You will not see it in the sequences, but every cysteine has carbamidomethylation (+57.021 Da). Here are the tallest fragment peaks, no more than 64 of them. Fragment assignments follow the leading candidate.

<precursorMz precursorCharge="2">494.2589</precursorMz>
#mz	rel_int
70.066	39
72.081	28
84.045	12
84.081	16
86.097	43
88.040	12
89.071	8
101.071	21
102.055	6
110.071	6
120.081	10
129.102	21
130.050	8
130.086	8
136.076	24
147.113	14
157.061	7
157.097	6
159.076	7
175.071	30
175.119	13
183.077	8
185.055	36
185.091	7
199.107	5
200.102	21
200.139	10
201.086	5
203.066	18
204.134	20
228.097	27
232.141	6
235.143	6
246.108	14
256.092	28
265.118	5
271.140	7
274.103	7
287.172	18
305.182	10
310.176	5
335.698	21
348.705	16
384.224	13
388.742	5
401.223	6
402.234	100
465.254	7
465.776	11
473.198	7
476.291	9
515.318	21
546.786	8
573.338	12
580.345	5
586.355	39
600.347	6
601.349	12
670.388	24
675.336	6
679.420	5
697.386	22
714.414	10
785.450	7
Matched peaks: {"70.066": "immonium P", "84.045": "immonium Q-NH3", "84.081": "immonium K-NH3", "86.097": "immonium L/I", "88.040": "a1", "101.071": "immonium Q", "129.102": "y1-H2O", "130.086": "y1-NH3", "147.113": "y1", "159.076": "internal SA", "175.071": "a2", "185.055": "b2-H2O", "199.107": "internal PT", "200.102": "internal AQ", "203.066": "b2", "204.134": "y2", "246.108": "a3", "256.092": "b3-H2O", "271.140": "internal AQA", "274.103": "b3", "287.172": "y3-H2O", "305.182": "y3", "348.705": "y7-H2O^2+", "384.224": "y4-H2O", "402.234": "y4", "473.198": "b5", "515.318": "y5", "586.355": "y6", "697.386": "y7-NH3", "714.414": "y7", "785.450": "y8"}
Shortlist: {"DSAQALPTGK": "high, 99%"}
PTMs: none | Molecular formula: C41H70N12O16 | Monoisotopic mass: 986.5033 Da | Precursor error: -0.0 ppm | Backbone bonds with an ion: 8 of 9 | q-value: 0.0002 | Protein's organism: Mus musculus | Measured neutral mass: 986.503 Da | Residues the ladder does not order: D1-S2

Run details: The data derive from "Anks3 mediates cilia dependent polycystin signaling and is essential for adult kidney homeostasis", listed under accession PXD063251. The specimen is from Mus musculus. The sample: strain: Pkd1 flox/flox; Pax8rtTA; TetOCre; material: primary kidney cell culture; extract: anti-Anks3 immunoprecipitate, 75 kDa gel band. The proteins had been digested by trypsin. Mass spectrometer used: Q Exactive Plus.